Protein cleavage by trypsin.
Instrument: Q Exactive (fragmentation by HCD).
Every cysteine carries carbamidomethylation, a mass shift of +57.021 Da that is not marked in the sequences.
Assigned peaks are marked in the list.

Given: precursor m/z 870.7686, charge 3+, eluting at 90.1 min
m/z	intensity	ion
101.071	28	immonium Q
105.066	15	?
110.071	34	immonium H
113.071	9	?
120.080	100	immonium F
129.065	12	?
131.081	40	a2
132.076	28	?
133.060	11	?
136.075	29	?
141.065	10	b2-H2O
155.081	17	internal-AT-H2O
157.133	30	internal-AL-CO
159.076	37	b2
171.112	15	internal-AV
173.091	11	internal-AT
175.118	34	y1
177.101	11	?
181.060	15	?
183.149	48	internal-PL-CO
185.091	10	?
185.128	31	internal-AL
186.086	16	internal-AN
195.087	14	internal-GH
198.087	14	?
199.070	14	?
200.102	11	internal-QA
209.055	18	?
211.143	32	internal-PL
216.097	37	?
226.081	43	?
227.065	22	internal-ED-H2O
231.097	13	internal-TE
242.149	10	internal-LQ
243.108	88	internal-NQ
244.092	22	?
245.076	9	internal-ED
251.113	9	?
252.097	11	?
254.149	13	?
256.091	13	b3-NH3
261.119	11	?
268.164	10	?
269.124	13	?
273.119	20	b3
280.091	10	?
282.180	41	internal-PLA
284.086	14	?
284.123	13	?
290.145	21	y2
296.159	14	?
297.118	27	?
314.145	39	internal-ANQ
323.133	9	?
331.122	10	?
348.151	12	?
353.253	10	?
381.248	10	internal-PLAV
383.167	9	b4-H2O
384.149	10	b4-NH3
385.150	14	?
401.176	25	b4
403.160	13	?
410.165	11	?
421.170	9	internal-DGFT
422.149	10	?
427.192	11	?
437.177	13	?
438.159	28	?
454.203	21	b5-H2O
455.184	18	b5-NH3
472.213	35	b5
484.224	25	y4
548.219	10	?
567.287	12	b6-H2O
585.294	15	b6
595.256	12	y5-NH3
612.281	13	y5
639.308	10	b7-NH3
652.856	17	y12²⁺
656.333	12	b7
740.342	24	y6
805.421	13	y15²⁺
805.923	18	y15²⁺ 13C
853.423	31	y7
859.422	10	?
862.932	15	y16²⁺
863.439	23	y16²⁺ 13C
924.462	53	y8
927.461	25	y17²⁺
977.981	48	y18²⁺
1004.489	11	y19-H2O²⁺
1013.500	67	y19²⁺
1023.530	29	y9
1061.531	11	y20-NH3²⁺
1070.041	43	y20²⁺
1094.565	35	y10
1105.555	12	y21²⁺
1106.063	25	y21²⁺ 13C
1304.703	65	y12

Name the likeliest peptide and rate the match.
* SANQALATEDGFTPLAVALQQGHDR | 99%

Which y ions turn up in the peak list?
y1, y2, y4, y5, y6, y7, y8, y9, y10, y12, y15, y16, y17, y18, y19, y20 and y21.

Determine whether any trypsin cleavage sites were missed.
Zero.

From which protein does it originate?
BMA-UNC-44, isoform h (Bma-unc-44, A0A0J9XLP7), residues 194 to 218; the same sequence is also encoded elsewhere (other genes: 3).

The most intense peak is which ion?
m/z 120.080 is due to immonium F, that is, the immonium ion of phenylalanine.